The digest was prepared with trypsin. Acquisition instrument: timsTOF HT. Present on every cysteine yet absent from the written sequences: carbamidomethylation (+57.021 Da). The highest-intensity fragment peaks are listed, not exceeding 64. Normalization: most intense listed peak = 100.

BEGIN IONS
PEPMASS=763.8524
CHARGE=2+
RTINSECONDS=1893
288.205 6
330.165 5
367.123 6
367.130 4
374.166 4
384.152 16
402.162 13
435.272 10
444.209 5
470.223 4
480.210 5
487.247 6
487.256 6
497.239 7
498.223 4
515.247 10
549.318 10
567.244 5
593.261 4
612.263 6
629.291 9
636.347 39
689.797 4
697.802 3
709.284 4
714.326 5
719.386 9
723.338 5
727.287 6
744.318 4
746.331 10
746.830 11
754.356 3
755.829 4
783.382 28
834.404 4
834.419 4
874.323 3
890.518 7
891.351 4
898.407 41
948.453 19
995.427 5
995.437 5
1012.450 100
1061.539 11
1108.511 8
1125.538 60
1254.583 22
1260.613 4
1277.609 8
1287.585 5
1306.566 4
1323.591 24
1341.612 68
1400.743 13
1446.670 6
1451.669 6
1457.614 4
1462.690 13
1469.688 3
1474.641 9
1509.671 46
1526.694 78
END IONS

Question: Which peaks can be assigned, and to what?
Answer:
288.205	y2
330.165	int SEL
374.166	a4
384.152	b4-H2O
402.162	b4
435.272	y3
444.209	int SELN
497.239	b5-H2O
498.223	b5-NH3
515.247	b5
549.318	y4
612.263	b6-NH3
629.291	b6
636.347	y5
719.386	y6-CH4SO
727.287	b7-NH3
744.318	b7
783.382	y6
874.323	b8-NH3
891.351	b8
898.407	y7
948.453	y8-CH4SO
995.427	y8-NH3
1012.450	y8
1061.539	y9-CH4SO
1108.511	y9-NH3
1125.538	y9
1254.583	y10
1277.609	y11-CH4SO
1323.591	y11-H2O
1341.612	y11
1451.669	y12-H2O
1469.688	y12
1526.694	precursor

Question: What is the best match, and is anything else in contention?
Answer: GQSELNDM(+15.99)SNFIR, 99%